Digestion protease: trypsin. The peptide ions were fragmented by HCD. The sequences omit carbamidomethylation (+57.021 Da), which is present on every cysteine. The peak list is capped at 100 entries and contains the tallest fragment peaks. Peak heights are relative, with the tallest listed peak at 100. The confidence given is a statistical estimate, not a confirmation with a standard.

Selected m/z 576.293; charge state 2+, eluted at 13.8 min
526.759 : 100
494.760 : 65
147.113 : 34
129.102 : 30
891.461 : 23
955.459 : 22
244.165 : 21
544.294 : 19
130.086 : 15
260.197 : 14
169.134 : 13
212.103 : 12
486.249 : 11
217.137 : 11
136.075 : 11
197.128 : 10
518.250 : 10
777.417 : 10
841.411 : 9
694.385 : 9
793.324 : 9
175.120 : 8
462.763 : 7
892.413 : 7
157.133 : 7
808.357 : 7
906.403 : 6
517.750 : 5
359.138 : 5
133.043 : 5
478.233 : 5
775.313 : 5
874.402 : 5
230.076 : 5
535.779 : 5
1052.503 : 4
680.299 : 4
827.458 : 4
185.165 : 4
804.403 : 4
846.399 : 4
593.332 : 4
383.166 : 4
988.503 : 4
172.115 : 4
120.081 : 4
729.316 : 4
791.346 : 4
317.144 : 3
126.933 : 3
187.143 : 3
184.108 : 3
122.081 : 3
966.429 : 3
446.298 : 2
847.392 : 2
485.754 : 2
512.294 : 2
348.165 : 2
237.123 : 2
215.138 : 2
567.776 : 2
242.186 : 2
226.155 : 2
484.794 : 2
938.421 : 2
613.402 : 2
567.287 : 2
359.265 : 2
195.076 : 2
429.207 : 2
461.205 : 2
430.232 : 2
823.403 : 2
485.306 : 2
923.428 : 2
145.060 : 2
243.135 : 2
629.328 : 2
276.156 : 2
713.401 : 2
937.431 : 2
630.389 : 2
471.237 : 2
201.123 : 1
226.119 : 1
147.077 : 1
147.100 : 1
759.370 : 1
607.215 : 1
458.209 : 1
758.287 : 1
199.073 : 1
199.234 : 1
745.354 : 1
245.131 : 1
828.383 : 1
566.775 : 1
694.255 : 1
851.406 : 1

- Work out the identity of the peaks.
  526.759,y9 2+
494.760,y9-CH4SO 2+
147.113,y1
129.102,y1-H2O
891.461,y8-CH4SO
955.459,y8
544.294,precursor-CH4SO 2+
130.086,y1-NH3
260.197,y2
169.134,a2
212.103,internal-PN
197.128,b2
518.250,y9-NH3 2+
777.417,y7-CH4SO
841.411,y7
694.385,y6
793.324,b7
517.750,y9-H2O 2+
359.138,internal-PNM[+15.9949]
478.233,y8 2+
775.313,b7-H2O
1052.503,y9
593.332,y5
184.108,internal-PN-CO
446.298,y4
567.776,precursor-NH3 2+
242.186,y2-H2O
567.287,precursor-H2O 2+
359.265,y3
823.403,y7-H2O
458.209,b4
694.255,internal-PNM[+15.9949]TM[+15.9949]S

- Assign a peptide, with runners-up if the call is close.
  1. VPNM[+15.9949]TM[+15.9949]SVIK | firm

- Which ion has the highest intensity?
  The ion y9 2+ gives the peak at m/z 526.759; it corresponds to the last 9 residues (PNMTMSVIK), charge 2+.

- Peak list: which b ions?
  b2, b4 and b7.